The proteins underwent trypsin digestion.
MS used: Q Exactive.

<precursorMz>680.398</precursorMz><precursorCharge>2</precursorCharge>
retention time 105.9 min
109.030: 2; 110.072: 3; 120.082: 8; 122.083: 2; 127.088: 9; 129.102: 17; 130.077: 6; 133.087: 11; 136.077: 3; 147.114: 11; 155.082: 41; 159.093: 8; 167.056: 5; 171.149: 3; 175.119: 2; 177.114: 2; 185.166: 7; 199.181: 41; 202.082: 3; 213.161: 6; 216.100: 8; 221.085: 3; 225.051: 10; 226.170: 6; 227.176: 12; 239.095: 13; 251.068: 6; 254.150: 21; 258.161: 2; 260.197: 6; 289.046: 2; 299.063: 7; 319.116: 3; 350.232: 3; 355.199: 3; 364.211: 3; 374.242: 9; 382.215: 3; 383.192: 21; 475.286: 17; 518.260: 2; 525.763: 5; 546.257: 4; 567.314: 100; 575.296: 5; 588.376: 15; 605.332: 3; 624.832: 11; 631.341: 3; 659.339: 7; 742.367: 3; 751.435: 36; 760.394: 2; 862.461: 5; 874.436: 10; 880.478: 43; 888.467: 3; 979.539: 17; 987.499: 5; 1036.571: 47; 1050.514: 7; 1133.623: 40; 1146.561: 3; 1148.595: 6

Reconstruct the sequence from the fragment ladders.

Precursor (2+) at m/z 680.398: neutral mass 1358.781 Da.

y fragments, read from the C-terminus, starting with one water and one proton (19.018):
y1 147.114: +128.096 = K
y2 260.197: +113.083 = L/I
y3 374.242: +114.045 = N
y4 475.286: +101.044 = T
y5 588.376: +113.090 = L/I
y6 751.435: +163.059 = Y
y7 880.478: +129.043 = E
y8 979.539: +99.061 = V
y9 1036.571: +57.032 = G
y10 1133.623: +97.052 = P
From the last y ion to the intact peptide (MH+): 226.17 = perhaps L/I + L/I

These singly charged ions give only part of the sequence: [gap 226.17]PGVEYLTNLK. I and L are not distinguished.

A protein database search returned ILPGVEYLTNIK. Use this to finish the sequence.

- IL: calculated 226.168, observed 226.17
Total: 1358.781 Da calculated, 1358.781 Da from the precursor.

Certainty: almost certain
Assigned peaks:
  147.114 y(1)+
  260.197 y(2)+
  374.242 y(3)+
  475.286 y(4)+
  588.376 y(5)+
  751.435 y(6)+
  880.478 y(7)+
  979.539 y(8)+
  1036.571 y(9)+
  1133.623 y(10)+
  567.314 y(10)++
  227.176 b(2)+
  129.102 y(1)-H2O+
  862.461 y(7)-H2O+
  199.181 a(2)+
  127.088 int(PG-CO)
  155.082 int(PG)
  216.100 int(TN)
  254.150 int(PGV)
  383.192 int(PGVE)
  546.257 int(PGVEY)
  659.339 int(PGVEYL)
  136.077 imm Y